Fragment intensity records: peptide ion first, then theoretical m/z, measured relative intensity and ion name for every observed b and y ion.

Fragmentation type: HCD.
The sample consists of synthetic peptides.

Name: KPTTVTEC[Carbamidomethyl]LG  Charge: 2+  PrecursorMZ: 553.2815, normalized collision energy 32
(189.1234,34%) <y2>
(226.1550,9%) <b2>
(314.6869,3%) <b6^2>
(327.2027,5%) <b3>
(349.1540,10%) <y3>
(379.2082,4%) <b7^2>
(428.2504,5%) <b4>
(459.2235,5%) <b8^2>
(527.3188,32%) <b5>
(579.2443,1%) <y5>
(628.3665,24%) <b6>
(757.4091,69%) <b7>
(917.4397,100%) <b8>

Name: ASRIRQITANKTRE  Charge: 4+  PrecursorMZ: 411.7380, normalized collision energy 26
(148.0604,2%) <y1>
(203.1082,3%) <y3^2>
(267.1557,14%) <y4^2>
(292.6850,6%) <b5^2>
(304.1616,10%) <y2>
(309.5225,5%) <b8^3>
(315.1775,2%) <b3>
(324.1772,9%) <y5^2>
(356.7143,8%) <b6^2>
(359.6957,1%) <y6^2>
(371.2159,3%) <b10^3>
(405.2092,100%) <y3>
(410.2196,3%) <y7^2>
(413.2563,18%) <b7^2>
(413.9142,2%) <b11^3>
(428.2616,1%) <b4>
(443.9247,1%) <y11^3>
(447.5967,3%) <b12^3>
(463.7802,31%) <b8^2>
(466.7616,2%) <y8^2>
(499.2987,66%) <b9^2>
(499.6305,2%) <b13^3>
(530.7909,2%) <y9^2>
(533.3042,25%) <y4>
(556.3202,52%) <b10^2>
(620.3677,5%) <b11^2>
(647.3471,8%) <y5>
(718.3842,3%) <y6>

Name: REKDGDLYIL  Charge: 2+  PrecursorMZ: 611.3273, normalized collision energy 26
(132.1019,5%) <y1>
(245.1860,28%) <y2>
(286.1510,3%) <b2>
(407.7063,14%) <b7^2>
(489.2380,97%) <b8^2>
(529.2729,8%) <b4>
(545.7800,100%) <b9^2>
(701.3213,18%) <b6>
(814.4053,22%) <b7>
(977.4687,79%) <b8>
(1090.5527,8%) <b9>

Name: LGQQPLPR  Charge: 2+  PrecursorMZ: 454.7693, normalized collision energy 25
(171.1128,7%) <b2>
(175.1190,3%) <y1>
(241.6579,4%) <y4^2>
(272.1717,21%) <y2>
(299.1714,20%) <b3>
(305.6872,1%) <y5^2>
(369.7165,7%) <y6^2>
(385.2558,3%) <y3>
(398.2272,2%) <y7^2>
(427.2299,17%) <b4>
(482.3085,100%) <y4>
(610.3671,29%) <y5>
(637.3668,3%) <b6>
(738.4257,5%) <y6>
(795.4471,18%) <y7>

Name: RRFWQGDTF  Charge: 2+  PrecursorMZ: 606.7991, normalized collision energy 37
(166.0863,14%) <y1>
(267.1339,10%) <y2>
(313.2095,2%) <b2>
(323.6823,3%) <b4^2>
(387.7115,4%) <b5^2>
(416.2223,4%) <b6^2>
(460.2779,3%) <b3>
(473.7357,100%) <b7^2>
(524.2596,3%) <b8^2>
(646.3572,5%) <b4>
(831.4373,1%) <b6>
(946.4642,1%) <b7>

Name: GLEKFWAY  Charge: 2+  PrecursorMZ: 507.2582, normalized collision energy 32
(171.1128,15%) <b2>
(182.0812,100%) <y1>
(253.1183,21%) <y2>
(300.1554,4%) <b3>
(428.2504,4%) <b4>
(439.1976,2%) <y3>
(575.3188,13%) <b5>
(714.3610,9%) <y5>
(761.3981,15%) <b6>
(832.4352,19%) <b7>
(843.4036,17%) <y6>

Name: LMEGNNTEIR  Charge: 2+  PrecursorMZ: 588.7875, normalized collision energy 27
(175.1190,7%) <y1>
(245.1318,32%) <b2>
(288.2030,9%) <y2>
(374.1744,6%) <b3>
(417.2456,5%) <y3>
(466.7253,6%) <y8^2>
(518.2933,7%) <y4>
(532.2455,18%) <y9^2>
(632.3362,8%) <y5>
(746.3792,8%) <y6>
(803.4006,45%) <y7>
(932.4432,100%) <y8>
(1063.4836,13%) <y9>

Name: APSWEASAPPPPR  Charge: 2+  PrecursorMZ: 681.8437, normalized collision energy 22
(169.0972,3%) <b2>
(256.1292,3%) <b3>
(369.2245,5%) <y3>
(442.2085,6%) <b4>
(466.2773,8%) <y4>
(563.3300,100%) <y5>
(571.2511,16%) <b5>
(597.7988,3%) <y11^2>
(634.3671,12%) <y6>
(642.2882,10%) <b6>
(646.3251,11%) <y12^2>
(721.3992,17%) <y7>
(729.3203,9%) <b7>
(792.4363,21%) <y8>
(800.3574,40%) <b8>
(897.4101,5%) <b9>
(921.4789,13%) <y9>
(994.4629,4%) <b10>
(1107.5582,3%) <y10>
(1194.5902,7%) <y11>